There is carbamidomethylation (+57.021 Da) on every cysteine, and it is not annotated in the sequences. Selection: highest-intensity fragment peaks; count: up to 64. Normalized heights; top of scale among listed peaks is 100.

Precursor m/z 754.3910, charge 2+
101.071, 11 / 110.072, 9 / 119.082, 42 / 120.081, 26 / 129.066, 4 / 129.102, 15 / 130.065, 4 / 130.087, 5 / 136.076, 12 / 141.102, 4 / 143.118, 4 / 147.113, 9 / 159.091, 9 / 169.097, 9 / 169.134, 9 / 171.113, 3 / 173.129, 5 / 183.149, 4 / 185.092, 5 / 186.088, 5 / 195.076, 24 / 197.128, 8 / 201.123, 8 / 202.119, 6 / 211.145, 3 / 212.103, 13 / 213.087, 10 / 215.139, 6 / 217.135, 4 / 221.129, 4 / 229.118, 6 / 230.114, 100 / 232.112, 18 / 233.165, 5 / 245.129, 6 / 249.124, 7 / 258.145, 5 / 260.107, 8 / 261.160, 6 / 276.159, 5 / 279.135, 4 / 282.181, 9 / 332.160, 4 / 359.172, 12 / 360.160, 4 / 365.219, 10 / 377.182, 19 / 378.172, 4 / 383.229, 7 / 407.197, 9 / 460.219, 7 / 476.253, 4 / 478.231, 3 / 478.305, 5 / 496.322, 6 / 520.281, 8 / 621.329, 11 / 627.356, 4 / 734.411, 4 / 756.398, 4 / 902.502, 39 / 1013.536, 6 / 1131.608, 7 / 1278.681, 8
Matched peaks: 147.113 y1, 407.197 y3, 520.281 y4, 621.329 y5, 734.411 y6, 902.502 y8, 1131.608 y10, 1278.681 y11, 230.114 b2, 377.182 b3, 478.231 b4, 129.102 y1-H2O, 130.087 y1-NH3, 258.145 y2-H2O, 1013.536 y9-NH3, 212.103 b2-H2O, 213.087 b2-NH3, 359.172 b3-H2O, 360.160 b3-NH3, 460.219 b4-H2O, 202.119 a2, 141.102 internal PA-CO, 169.097 internal PA, 197.128 internal LT-H2O, 215.139 internal LT, 221.129 internal FT-CO, 249.124 internal FT, 282.181 internal PAL, 383.229 internal PALT, 627.356 internal PALTLM, 101.071 Q immonium, 120.081 F immonium
Proposed sequence: TQFTQPALTLMEK
Confidence: 0.90
Modified residues: none
Chemical formula: C67H110N16O21S
Precursor mass error: -5.1 ppm
Intensity explained: 61%
Bonds covered: 9 of 12
Protein: Fatty acid synthase subunit beta (FAS1, P07149)
Organism: Saccharomyces cerevisiae
Measured neutral mass: 1506.767 Da
Peptide ends: one end was not made by the enzyme
Residues whose order the peaks leave open: T1-Q2, P6-A7, M11-E12

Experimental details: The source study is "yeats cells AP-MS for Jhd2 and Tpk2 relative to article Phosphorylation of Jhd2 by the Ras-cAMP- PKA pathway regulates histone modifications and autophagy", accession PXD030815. The sample was taken from Saccharomyces cerevisiae. The study asks how glucose availability, via the Ras-cAMP-PKA pathway, regulates histone H3K4 trimethylation through phosphorylation of the demethylase Jhd2 by the PKA subunit Tpk2. Affinity purification-mass spectrometry of tagged Jhd2 and Tpk2 from yeast was used to find interacting proteins and to map Jhd2 phosphorylation sites (S321, S340). Recorded for this sample: material: affinity-purified protein complexes from cell lysate; medium: YPD rich medium; time: grown to OD600 1.0; extract: anti-FLAG or IgG bead affinity purification, on-bead trypsin digest. Proteolytic enzyme: trypsin. Instrument = Q Exactive HF; fragmentation = HCD.